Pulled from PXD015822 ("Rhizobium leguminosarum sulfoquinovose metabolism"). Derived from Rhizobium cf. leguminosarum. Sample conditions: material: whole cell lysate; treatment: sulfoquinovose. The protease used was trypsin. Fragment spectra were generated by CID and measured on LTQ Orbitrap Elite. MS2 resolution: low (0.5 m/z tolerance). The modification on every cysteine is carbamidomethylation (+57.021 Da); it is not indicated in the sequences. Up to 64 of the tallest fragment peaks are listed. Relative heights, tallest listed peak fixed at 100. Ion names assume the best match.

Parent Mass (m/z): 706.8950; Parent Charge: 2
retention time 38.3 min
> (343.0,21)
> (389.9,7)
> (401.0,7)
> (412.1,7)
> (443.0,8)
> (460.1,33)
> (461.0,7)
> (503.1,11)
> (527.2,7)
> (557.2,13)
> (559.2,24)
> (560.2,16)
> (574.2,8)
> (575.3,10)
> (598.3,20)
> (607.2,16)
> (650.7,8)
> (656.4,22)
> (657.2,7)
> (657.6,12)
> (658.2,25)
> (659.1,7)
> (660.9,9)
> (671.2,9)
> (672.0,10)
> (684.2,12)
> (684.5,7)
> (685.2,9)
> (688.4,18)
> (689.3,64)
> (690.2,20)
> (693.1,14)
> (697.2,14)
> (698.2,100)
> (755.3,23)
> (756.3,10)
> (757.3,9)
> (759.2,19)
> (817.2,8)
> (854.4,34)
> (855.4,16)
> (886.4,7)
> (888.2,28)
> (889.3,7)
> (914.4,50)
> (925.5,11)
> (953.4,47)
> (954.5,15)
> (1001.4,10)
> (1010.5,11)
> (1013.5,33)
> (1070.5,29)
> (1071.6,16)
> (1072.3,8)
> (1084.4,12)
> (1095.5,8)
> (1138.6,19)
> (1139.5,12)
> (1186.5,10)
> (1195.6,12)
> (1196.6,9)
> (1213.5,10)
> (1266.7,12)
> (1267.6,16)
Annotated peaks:
343.0 b3
460.1 y5
461.0 y5 iso1
527.2 b5
559.2 y6
598.3 b12 2+
656.4 b6
657.2 b6 iso1
658.2 y7
659.1 y7 iso1
698.2 precursor-H2O 2+
755.3 b7
756.3 b7 iso1
757.3 y8
854.4 b8
855.4 b8 iso1
886.4 y9
953.4 b9
954.5 b9 iso1
1010.5 b10
1070.5 y11
1071.6 y11 iso1
1138.6 b11
1139.5 b11 iso1
1195.6 b12
1196.6 b12 iso1
Peptide call: RADAIEVVVGQGAK (99%)
Modified residues: none
Precursor mass error: -2.0 ppm
Explained intensity: 50%
Residues the ladder does not order: R1-D3, A4-I5, A13-K14